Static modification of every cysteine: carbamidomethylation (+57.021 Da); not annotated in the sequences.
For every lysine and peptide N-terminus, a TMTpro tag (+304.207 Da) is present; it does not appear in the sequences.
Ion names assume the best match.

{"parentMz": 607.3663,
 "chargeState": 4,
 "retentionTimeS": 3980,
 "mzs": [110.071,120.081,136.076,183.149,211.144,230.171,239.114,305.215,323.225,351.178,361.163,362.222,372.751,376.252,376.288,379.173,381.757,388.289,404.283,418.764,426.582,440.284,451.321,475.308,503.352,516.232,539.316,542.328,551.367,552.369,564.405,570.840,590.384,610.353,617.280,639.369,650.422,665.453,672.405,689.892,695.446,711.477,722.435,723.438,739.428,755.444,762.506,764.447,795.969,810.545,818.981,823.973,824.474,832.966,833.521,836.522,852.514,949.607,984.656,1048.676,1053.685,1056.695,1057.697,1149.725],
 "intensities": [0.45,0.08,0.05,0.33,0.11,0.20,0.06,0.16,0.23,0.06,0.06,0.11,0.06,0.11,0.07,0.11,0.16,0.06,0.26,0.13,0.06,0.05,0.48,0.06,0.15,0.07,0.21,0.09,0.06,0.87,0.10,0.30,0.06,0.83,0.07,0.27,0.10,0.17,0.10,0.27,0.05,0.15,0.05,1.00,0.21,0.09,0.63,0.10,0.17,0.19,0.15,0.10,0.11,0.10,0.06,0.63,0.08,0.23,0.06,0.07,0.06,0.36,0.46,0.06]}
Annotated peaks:
y1 +K: 451.321
y2 +T: 552.369
y3 +I: 665.453
y4 +P: 762.506
y4++: 381.757
y7++ +PSH: 542.328
y8++ +G: 570.840
y9++ +H: 639.369
y9+++: 426.582
y10++ +T: 689.892
y11++ +V: 739.428
y12++ +L: 795.969
y13++ +L: 852.514
b1 +A: 376.252
b2 +Y: 539.316
b3 +A: 610.353
b4 +I: 723.438
b5 +L: 836.522
b6 +L: 949.607
b7 +V: 1048.676
b8 +T: 1149.725
b10++ +HG: 672.405
b12++ +PS: 764.447
y4-H2O++: 372.751
b12-H2O++: 755.444
b13-H2O++: 823.973
a4: 695.446
int. PI-CO: 183.149
int. PI: 211.144
int. TH: 239.114
int. HGPS: 379.173
Imm-H: 110.071
Imm-Y: 136.076
whole tag: 305.215
b13-H2O++ 13C: 824.474
Top hit: AYAILLVTHGPSHPITK
Posterior probability: 0.99
Molecular formula: C101[13C]14H186N24[15N]4O28
Theoretical neutral mass: 2425.4342 Da
Intensity explained: 71%
Backbone bonds with an ion: 15 of 16
From protein: Histone-lysine N-methyltransferase Smyd1 (Smyd1, P97443)
Residues whose order the peaks leave open: P11-S12

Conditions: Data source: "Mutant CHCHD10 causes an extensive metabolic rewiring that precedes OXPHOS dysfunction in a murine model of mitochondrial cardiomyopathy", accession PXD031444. Taxon: Mus musculus. Experimental condition: material: heart. Proteins were subjected to digestion with trypsin. MS instrument: Orbitrap Fusion Lumos | fragmentation: HCD.